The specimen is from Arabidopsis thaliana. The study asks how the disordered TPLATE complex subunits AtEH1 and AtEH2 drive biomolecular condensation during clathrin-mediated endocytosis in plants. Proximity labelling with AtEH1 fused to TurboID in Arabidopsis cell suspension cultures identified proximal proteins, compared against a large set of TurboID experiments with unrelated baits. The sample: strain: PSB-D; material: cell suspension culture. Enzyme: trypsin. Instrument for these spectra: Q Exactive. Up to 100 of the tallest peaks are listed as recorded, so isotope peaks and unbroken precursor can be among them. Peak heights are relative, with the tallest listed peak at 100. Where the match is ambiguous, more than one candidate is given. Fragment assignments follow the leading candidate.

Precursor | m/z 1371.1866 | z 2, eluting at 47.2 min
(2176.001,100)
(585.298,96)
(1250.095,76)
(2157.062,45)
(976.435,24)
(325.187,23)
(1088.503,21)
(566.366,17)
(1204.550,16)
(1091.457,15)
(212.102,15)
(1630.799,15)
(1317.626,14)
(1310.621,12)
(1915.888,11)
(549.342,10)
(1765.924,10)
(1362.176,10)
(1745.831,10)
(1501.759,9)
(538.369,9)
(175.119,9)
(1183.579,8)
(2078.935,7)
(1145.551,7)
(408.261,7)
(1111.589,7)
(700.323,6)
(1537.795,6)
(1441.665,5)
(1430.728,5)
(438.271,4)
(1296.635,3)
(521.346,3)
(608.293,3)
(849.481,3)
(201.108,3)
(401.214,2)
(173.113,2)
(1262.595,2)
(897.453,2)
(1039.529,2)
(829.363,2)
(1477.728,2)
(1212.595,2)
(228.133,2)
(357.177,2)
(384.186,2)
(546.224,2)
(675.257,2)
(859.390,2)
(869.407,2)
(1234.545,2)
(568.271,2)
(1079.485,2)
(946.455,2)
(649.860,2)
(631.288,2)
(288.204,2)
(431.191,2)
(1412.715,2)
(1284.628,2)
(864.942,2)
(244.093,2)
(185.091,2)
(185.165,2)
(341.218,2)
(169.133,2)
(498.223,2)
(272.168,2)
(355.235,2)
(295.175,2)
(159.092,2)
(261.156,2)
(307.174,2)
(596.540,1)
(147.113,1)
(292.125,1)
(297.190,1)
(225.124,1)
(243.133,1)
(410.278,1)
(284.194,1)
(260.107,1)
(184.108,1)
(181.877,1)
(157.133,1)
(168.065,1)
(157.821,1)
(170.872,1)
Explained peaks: 175.119 y1 +R | 401.214 y3 +PE | 585.298 y5 +PS | 700.323 y6 +D | 829.363 y7 +E | 976.435 y8 +F | 1091.457 y9 +D | 1204.550 y10 +L | 1317.626 y11 +L | 1430.728 y12 +L | 1501.759 y13 +A | 1630.799 y14 +E | 1745.831 y15 +D | 2078.935 y18 +GEF | 2176.001 y19 +P | 1088.503 y19^2 | 566.366 b5 | 849.481 b8 +PGE | 1111.589 b10 +FD | 1537.795 b14 | 1765.924 b16 +LD | 2157.062 b19 +FED | 384.186 y3-NH3 | 568.271 y5-NH3 | 1412.715 y12-H2O | 1079.485 y19-H2O^2 | 549.342 b5-NH3 | 538.369 a5 | 1362.176 prec-H2O^2 | 184.108 int PN-CO | 185.091 int PS | 212.102 int PN | 228.133 int NL | 325.187 int LPN | 431.191 int PGEF | 438.271 int LPNL | 675.257 int PGEFDE
Candidate: KLPNLPGEFDEALLLDFEDPSPER, probability 99%
Chemical formula: C124H189N29O41 | Theoretical neutral mass: 2740.3596 Da | Precursor error: -0.3 ppm | Bond coverage: 16 of 23 | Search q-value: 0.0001 | Precursor neutral mass: 2740.359 Da | Residues whose order the peaks leave open: K1-L5, G7-E8, P20-S21, P22-E23